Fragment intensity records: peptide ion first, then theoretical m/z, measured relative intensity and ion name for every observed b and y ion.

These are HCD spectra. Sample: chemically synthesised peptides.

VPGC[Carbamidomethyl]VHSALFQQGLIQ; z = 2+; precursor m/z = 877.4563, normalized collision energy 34
147.076	100 [y1]
197.128	9 [b2]
254.150	4 [b3]
260.160	76 [y2]
373.245	2 [y3]
404.692	11 [b8++]
414.181	17 [b4]
430.266	3 [y4]
461.234	23 [b9++]
513.249	8 [b5]
534.768	12 [b10++]
598.798	33 [b11++]
650.308	21 [b6]
662.827	22 [b12++]
691.338	63 [b13++]
737.340	12 [b7]
808.377	30 [b8]
921.461	59 [b9]
1068.530	51 [b10]
1196.588	35 [b11]
1324.647	6 [b12]
1381.668	22 [b13]
1494.752	15 [b14]

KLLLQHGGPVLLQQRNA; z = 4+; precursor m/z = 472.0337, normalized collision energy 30
242.186	1 [b2]
244.632	1 [y4++]
283.176	2 [b8+++]
308.662	3 [y5++]
355.270	1 [b3]
360.199	9 [y3]
365.204	5 [y6++]
424.261	15 [b8++]
472.787	15 [b9++]
488.258	43 [y4]
522.322	100 [b10++]
578.864	80 [b11++]
596.413	2 [b5]
616.316	63 [y5]
635.406	5 [b12++]
729.400	17 [y6]
733.472	2 [b6]
790.493	1 [b7]
847.515	5 [b8]
1043.636	4 [b10]

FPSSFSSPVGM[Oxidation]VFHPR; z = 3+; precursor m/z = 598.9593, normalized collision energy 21
175.119	4 [y1]
205.119	6 [y3++]
245.128	36 [b2]
272.172	39 [y2]
278.653	6 [y4++]
328.187	7 [y5++]
332.160	12 [b3]
401.705	11 [y6++]
409.231	24 [y3]
419.193	19 [b4]
430.216	34 [y7++]
528.276	27 [y9++]
556.299	47 [y4]
566.261	10 [b5]
571.792	16 [y10++]
615.308	40 [y11++]
653.293	4 [b6]
655.367	18 [y5]
688.843	30 [y12++]
732.359	29 [y13++]
740.325	13 [b7]
762.353	26 [b14++]
775.875	100 [y14++]
802.403	4 [y6]
824.401	16 [y15++]
859.424	19 [y7]
936.446	13 [b9]
958.493	3 [y8]
993.468	10 [b10]
1055.546	3 [y9]
1140.503	9 [b11]
1239.571	4 [b12]
1386.640	2 [b13]

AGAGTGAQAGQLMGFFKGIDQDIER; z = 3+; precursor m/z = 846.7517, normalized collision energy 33
129.066	29 [b2]
175.119	34 [y1]
200.103	19 [b3]
257.124	39 [b4]
304.162	10 [y2]
358.172	14 [b5]
415.194	6 [b6]
417.246	42 [y3]
486.231	8 [b7]
532.273	12 [y4]
537.283	14 [y9++]
610.817	6 [y10++]
614.289	5 [b8]
660.331	60 [y5]
684.351	3 [y11++]
685.326	5 [b9]
712.862	16 [y12++]
775.358	30 [y6]
778.382	16 [y13++]
834.924	15 [y14++]
888.442	11 [y7]
898.954	5 [y15++]
927.464	47 [y16++]
945.464	100 [y8]
962.983	55 [y17++]
1027.012	18 [y18++]
1062.531	12 [y19++]
1073.559	40 [y9]
1091.042	22 [y20++]
1141.565	4 [y21++]
1170.076	7 [y22++]
1171.552	4 [b14]
1220.627	35 [y10]
1367.695	12 [y11]
1424.717	47 [y12]
1555.757	25 [y13]
1668.841	9 [y14]
1853.921	3 [y16]
1924.959	2 [y17]

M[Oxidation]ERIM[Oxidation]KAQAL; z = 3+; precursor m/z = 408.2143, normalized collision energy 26
132.102	100 [y1]
203.139	39 [y2]
217.097	2 [b3++]
277.085	3 [b2]
347.157	3 [b5++]
411.204	3 [b6++]
433.186	2 [b3]
446.723	8 [b7++]
473.779	31 [y8++]
510.752	9 [b8++]
530.330	8 [y5]
538.300	49 [y9++]
546.270	34 [b4]
677.365	4 [y6]
693.306	22 [b5]
790.449	2 [y7]
892.438	3 [b7]

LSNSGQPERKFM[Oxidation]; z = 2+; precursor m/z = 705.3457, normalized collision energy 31
166.053	29 [y1]
201.123	11 [b2]
313.122	17 [y2]
315.166	5 [b3]
402.198	11 [b4]
412.210	5 [y6++]
441.217	7 [y3]
459.220	10 [b5]
476.239	12 [y7++]
548.266	15 [y9++]
587.278	19 [b6]
597.318	16 [y4]
605.288	46 [y10++]
622.823	33 [b11++]
648.804	49 [y11++]
823.413	100 [y6]
951.472	10 [y7]
969.475	4 [b9]
1008.493	23 [y8]
1095.525	15 [y9]
1097.570	18 [b10]
1209.568	5 [y10]

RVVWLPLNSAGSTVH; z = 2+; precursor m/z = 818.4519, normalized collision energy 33
156.077	100 [y1]
255.145	17 [y2]
256.177	1 [b2]
355.245	5 [b3]
356.193	5 [y3]
432.776	1 [b7++]
443.225	3 [y4]
489.798	2 [b8++]
500.246	8 [y5]
533.314	7 [b9++]
541.325	7 [b4]
568.832	1 [b10++]
571.283	3 [y6]
597.343	3 [b11++]
654.409	34 [b5]
658.315	3 [y7]
751.461	1 [b6]
772.358	2 [y8]
864.545	7 [b7]
885.442	1 [y9]
978.588	7 [b8]
982.495	9 [y10]
1065.620	4 [b9]
1095.579	2 [y11]
1136.657	4 [b10]
1193.679	6 [b11]
1280.711	4 [b12]
1381.759	11 [b13]
1480.827	18 [b14]

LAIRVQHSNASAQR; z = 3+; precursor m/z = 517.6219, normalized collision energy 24
175.119	15 [y1]
185.128	10 [b2]
341.224	6 [b6++]
367.183	11 [y7++]
374.215	8 [y3]
409.753	81 [b7++]
435.712	29 [y8++]
453.269	100 [b8++]
461.247	37 [y4]
499.742	6 [y9++]
510.291	48 [b9++]
532.284	44 [y5]
545.809	49 [b10++]
549.276	6 [y10++]
553.382	4 [b5]
589.325	7 [b11++]
624.844	4 [b12++]
627.327	9 [y11++]
646.327	63 [y6]
681.441	35 [b6]
683.869	51 [y12++]
688.873	10 [b13++]
719.387	33 [y13++]
733.359	55 [y7]
818.500	14 [b7]

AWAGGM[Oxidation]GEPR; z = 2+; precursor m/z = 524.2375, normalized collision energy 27
175.119	1 [y1]
258.124	62 [b2]
272.172	15 [y2]
303.139	1 [y5++]
329.161	9 [b3]
331.650	2 [y6++]
360.161	2 [y7++]
386.182	2 [b4]
395.679	15 [y8++]
401.214	2 [y3]
443.204	1 [b5]
458.236	7 [y4]
488.719	11 [y9++]
590.239	1 [b6]
662.293	9 [y6]
719.314	52 [y7]
776.303	3 [b8]
790.351	100 [y8]
976.431	1 [y9]

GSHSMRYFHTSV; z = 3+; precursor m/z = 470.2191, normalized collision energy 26
118.086	48 [y1]
145.061	17 [b2]
205.118	87 [y2]
306.166	18 [y3]
369.152	15 [b4]
410.182	22 [b7++]
483.716	17 [b8++]
552.246	100 [b9++]
564.269	55 [y9++]
602.769	61 [b10++]
632.798	57 [y10++]
966.425	26 [b8]

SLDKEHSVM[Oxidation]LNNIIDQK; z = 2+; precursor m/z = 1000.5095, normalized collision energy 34
147.113	25 [y1]
275.171	70 [y2]
390.198	100 [y3]
444.245	16 [b4]
503.282	44 [y4]
573.288	45 [b5]
635.808	16 [b11++]
692.830	21 [b12++]
710.347	33 [b6]
863.427	17 [b15++]
896.447	41 [b8]

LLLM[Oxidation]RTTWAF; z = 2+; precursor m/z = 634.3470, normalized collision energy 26
166.086	57 [y1]
227.175	56 [b2]
237.123	64 [y2]
340.259	7 [b3]
423.203	14 [y3]
423.249	5 [b7++]
487.295	6 [b4]
516.289	45 [b8++]
521.263	35 [y8++]
524.250	3 [y4]
551.807	62 [b9++]
577.805	6 [y9++]
643.396	8 [b5]
744.444	13 [b6]
781.399	14 [y6]
845.491	59 [b7]
928.435	42 [y7]
1031.571	91 [b8]
1041.519	100 [y8]
1102.608	55 [b9]
1154.603	11 [y9]

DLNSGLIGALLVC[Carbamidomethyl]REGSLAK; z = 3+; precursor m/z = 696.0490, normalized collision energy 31
147.113	24 [y1]
218.150	13 [y2]
229.118	41 [b2]
331.234	3 [y3]
343.161	19 [b3]
430.193	7 [b4]
487.215	3 [b5]
510.269	3 [y9++]
566.811	4 [y10++]
600.299	3 [b6]
604.330	2 [y6]
623.353	9 [y11++]
658.871	10 [y12++]
687.382	100 [y13++]
743.924	78 [y14++]
760.431	4 [y7]
800.466	19 [y15++]
806.430	9 [b15++]
828.977	57 [y16++]
872.493	52 [y17++]
920.462	20 [y8]
929.514	60 [y18++]
1019.530	18 [y9]
1132.614	16 [y10]
1245.698	9 [y11]
1373.757	14 [y13]

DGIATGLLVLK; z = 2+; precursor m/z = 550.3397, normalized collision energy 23
147.113	9 [y1]
173.056	3 [b2]
260.197	13 [y2]
286.140	39 [b3]
357.177	27 [b4]
359.265	8 [y3]
372.255	1 [y7++]
407.773	3 [y8++]
458.225	15 [b5]
464.315	8 [y9++]
472.349	6 [y4]
492.826	1 [y10++]
515.246	2 [b6]
585.433	4 [y5]
628.330	3 [b7]
642.455	44 [y6]
741.414	4 [b8]
743.503	69 [y7]
814.540	100 [y8]
840.483	5 [b9]
927.624	3 [y9]
953.567	3 [b10]
984.645	1 [y10]